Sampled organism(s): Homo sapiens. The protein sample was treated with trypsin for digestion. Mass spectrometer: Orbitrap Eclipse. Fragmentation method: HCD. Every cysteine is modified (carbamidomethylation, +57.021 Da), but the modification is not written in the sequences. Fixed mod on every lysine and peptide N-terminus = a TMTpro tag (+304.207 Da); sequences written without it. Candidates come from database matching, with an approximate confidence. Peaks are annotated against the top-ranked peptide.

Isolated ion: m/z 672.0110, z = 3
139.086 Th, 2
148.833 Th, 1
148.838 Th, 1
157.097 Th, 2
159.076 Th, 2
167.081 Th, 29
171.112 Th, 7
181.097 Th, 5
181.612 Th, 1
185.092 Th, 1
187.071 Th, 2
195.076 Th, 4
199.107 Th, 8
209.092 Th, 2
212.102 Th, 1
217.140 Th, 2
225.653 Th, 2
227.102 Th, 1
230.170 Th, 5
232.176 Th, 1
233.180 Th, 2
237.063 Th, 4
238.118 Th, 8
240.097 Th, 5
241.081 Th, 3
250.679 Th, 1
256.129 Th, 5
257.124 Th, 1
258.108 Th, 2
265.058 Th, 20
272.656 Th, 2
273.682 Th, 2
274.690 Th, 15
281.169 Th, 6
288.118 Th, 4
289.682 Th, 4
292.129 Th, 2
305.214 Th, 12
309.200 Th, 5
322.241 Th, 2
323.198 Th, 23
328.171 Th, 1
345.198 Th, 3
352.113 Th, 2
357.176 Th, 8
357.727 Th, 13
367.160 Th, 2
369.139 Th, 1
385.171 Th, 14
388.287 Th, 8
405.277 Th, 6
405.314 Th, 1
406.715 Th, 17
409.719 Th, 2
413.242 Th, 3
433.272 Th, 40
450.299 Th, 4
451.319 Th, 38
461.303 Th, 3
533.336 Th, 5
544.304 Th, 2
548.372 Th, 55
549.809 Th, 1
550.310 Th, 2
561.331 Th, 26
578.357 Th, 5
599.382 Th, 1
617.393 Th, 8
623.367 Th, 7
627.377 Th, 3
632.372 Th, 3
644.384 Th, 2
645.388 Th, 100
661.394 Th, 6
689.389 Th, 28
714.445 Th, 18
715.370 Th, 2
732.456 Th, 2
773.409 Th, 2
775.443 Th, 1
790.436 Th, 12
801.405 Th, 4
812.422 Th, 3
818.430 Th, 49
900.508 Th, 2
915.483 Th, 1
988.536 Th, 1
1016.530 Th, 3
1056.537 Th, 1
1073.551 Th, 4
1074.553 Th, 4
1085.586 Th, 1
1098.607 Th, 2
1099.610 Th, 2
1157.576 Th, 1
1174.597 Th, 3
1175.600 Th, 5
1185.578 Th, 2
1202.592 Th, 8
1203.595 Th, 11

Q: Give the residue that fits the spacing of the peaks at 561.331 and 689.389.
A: The residue mass of glutamine (Q) is 128.059, which matches the gap of 128.058.

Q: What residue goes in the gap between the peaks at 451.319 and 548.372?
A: The gap amounts to 97.053; the matching residue is proline (P) at residue mass 97.053.

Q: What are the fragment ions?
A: 159.076 is int(TG); 171.112 is int(PT-CO); 181.097 is int(PT-H2O); 187.071 is int(GE); 199.107 is int(PT); 209.092 is int(EP-H2O); 227.102 is int(EP); 237.063 is int(PS[Phospho]-CO); 238.118 is int(PTG-H2O); 240.097 is int(QE-H2O); 256.129 is int(PTG); 257.124 is int(QQ); 258.108 is int(QE); 265.058 is int(PS[Phospho]); 274.690 is y2 2+; 288.118 is int(TGE); 305.214 is cleaved tag; 309.200 is y3-H3PO4 2+; 357.727 is y4-H3PO4 2+; 385.171 is int(EPTG); 405.277 is a1; 406.715 is y4 2+; 433.272 is b1; 451.319 is y1; 533.336 is a2; 544.304 is b2-NH3; 548.372 is y2; 549.809 is y8-H3PO4 2+; 561.331 is b2; 617.393 is y3-H3PO4; 661.394 is a3; 689.389 is b3; 714.445 is y4-H3PO4; 715.370 is y3; 790.436 is a4; 801.405 is b4-NH3; 812.422 is y4; 818.430 is b4; 900.508 is y6-H3PO4; 915.483 is b5; 988.536 is a6; 1016.530 is b6; 1073.551 is b7; 1074.553 is b7 isotope; 1098.607 is y8-H3PO4; 1099.610 is y8-H3PO4 isotope; 1174.597 is a8; 1185.578 is b8-NH3; 1202.592 is b8; 1203.595 is b8 isotope

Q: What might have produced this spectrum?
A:
1) QQQEPTGEPS[Phospho]PK (confidence 99%)

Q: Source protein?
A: High mobility group protein HMGI-C (HMGA2, P52926), residues 35 to 46.

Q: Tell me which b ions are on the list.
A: b1, b2, b3, b4, b5, b6, b7 and b8.

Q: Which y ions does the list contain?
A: y1, y2, y3 and y4.